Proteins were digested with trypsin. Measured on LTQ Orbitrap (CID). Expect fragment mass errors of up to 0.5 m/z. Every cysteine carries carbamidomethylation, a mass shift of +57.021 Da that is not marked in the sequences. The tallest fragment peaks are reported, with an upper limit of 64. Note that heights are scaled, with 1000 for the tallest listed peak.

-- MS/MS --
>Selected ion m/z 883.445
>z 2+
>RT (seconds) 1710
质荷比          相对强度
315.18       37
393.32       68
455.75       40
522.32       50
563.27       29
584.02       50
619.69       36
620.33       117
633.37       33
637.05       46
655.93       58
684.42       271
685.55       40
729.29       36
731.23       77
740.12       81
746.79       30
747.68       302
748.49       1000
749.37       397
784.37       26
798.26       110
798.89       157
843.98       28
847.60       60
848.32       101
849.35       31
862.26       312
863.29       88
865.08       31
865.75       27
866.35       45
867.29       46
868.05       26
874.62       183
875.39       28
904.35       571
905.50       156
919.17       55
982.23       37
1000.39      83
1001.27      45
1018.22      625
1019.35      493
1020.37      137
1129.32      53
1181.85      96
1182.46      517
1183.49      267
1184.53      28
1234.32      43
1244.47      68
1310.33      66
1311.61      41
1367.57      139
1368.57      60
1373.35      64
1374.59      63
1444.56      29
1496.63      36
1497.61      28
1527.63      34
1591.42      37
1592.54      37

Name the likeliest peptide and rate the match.
#1 GIVEGKYDGVPEEAFR (0.99)

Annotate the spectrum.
[(748.49, "y6"), (1018.22, "b10"), (904.35, "y8"), (1182.46, "y10"), (1019.35, "y9"), (749.37, "y6 isotope"), (862.26, "b8"), (684.42, "y12^2+"), (1183.49, "y10 isotope"), (874.62, "precursor-18^2+"), (798.89, "y14^2+"), (905.50, "y8 isotope"), (1367.57, "y12"), (1020.37, "y9 isotope"), (863.29, "b8 isotope"), (1000.39, "b10-18"), (731.23, "y6-17"), (1244.47, "b12"), (393.32, "y3"), (1368.57, "y12 isotope"), (655.93, "y11^2+"), (919.17, "b9"), (522.32, "y4"), (1001.27, "b10-18 isotope"), (1496.63, "y13"), (729.29, "b7-18"), (1444.56, "b14"), (1497.61, "y13 isotope")]